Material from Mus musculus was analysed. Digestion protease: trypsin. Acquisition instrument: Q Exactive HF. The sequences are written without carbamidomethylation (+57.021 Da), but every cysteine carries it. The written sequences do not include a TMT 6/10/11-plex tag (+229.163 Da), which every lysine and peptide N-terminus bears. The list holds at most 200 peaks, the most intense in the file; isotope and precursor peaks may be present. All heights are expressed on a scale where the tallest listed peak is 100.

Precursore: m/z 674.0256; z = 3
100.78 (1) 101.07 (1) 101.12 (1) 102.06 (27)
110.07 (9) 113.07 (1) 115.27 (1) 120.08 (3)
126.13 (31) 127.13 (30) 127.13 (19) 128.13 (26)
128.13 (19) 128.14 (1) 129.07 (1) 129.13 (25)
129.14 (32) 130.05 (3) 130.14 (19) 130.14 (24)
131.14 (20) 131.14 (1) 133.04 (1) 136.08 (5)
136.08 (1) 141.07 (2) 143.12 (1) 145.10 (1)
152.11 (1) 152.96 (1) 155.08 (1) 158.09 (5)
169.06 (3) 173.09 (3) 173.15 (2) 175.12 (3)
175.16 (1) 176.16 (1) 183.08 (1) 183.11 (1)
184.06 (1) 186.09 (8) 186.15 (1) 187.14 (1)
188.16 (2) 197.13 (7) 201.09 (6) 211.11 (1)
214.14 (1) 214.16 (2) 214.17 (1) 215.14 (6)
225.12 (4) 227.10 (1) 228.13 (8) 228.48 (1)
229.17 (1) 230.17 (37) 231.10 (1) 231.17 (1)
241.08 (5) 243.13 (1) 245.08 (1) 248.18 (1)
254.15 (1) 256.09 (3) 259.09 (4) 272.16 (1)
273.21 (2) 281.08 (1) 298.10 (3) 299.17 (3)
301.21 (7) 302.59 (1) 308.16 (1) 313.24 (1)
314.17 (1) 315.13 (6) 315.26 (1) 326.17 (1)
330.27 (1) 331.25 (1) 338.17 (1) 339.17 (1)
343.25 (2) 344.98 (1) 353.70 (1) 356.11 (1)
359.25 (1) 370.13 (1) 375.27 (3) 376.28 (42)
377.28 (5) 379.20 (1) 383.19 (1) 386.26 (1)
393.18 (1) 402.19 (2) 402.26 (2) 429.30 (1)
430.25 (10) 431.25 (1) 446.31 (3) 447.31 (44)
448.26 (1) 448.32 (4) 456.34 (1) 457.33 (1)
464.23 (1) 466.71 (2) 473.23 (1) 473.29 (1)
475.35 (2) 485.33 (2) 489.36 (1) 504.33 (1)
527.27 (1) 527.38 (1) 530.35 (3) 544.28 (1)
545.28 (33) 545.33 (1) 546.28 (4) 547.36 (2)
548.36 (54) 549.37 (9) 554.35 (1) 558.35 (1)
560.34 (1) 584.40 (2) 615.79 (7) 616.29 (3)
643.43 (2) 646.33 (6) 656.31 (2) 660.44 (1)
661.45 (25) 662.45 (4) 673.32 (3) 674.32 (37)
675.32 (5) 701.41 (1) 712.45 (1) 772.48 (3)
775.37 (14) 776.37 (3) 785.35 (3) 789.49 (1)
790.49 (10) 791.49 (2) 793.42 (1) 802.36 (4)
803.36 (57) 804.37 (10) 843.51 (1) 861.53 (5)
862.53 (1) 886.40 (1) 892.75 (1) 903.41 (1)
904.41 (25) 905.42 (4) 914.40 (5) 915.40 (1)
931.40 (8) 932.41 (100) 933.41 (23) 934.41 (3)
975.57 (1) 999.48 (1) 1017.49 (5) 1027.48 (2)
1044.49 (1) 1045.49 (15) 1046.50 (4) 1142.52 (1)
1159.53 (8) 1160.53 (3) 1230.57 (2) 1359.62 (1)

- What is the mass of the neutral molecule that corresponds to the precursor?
  That works out to 2019.055 Da: (m/z − 1.00728) × 3.

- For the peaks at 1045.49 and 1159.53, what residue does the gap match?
  Measured gap 114.04 versus residue mass 114.04: a match to asparagine (N).

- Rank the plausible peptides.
  AEDEEEINAELTAK (0.99)

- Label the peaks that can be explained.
  y1 (376.28); y2 (447.31); y3 (548.36); y4 (661.45); y5 (790.49); y6 (861.53); y7 (975.57); b1 (301.21); b2 (430.25); b3 (545.28); b5 (803.36); b6 (932.41); b7 (1045.49); b8 (1159.53); b9 (1230.57); b10 (1359.62); y1-NH3 (359.25); y2-H2O (429.30); y3-H2O (530.35); y4-H2O (643.43); y5-H2O (772.48); y6-H2O (843.51); b3-H2O (527.27); b4-H2O (656.31); b5-H2O (785.35); b6-H2O (914.40); b7-H2O (1027.48); a1 (273.21); a2 (402.26); a5 (775.37); a6 (904.41); a7 (1017.49); int(TA-CO) (145.10); int(TA-H2O) (155.08); int(NA-CO) (158.09); int(TA) (173.09); int(AE-H2O) (183.08); int(NA) (186.09); int(LT-CO) (187.14); int(LT-H2O) (197.13); int(AE) (201.09); int(LT) (215.14); int(EI-H2O) (225.12); int(IN) (228.13); int(EE-CO) (231.10); int(EE-H2O) (241.08); int(EI) (243.13); int(ED) (245.08); int(EE) (259.09); int(INA) (299.17); int(AEL) (314.17); int(NAE) (315.13); imm E (102.06); tag ion (230.17); tag reporter (126.13); tag reporter (127.13); tag reporter (127.13); tag reporter (128.13); tag reporter (128.13); tag reporter (128.14); tag reporter (129.13); tag reporter (129.14); tag reporter (130.14); tag reporter (130.14); tag reporter (131.14); tag reporter (131.14); tag ion iso1 (231.17); y1 iso1 (377.28); b2 iso1 (431.25); y2 iso1 (448.32); b3 iso1 (546.28); y3 iso1 (549.37); y4 iso1 (662.45); a5 iso1 (776.37); y5 iso1 (791.49); b5 iso1 (804.37); y6 iso1 (862.53); a6 iso1 (905.42); b6-H2O iso1 (915.40); b6 iso1 (933.41); b6 iso2 (934.41); b7 iso1 (1046.50); b8 iso1 (1160.53)
Likely co-fragmented peptide: VGVVQYSHEGTFEAIR, 3+, precursor 674.36. Ions: y1 (175.12); b2 (386.26); b3 (485.33); b4 (584.40); b5 (712.45); y7 (793.42)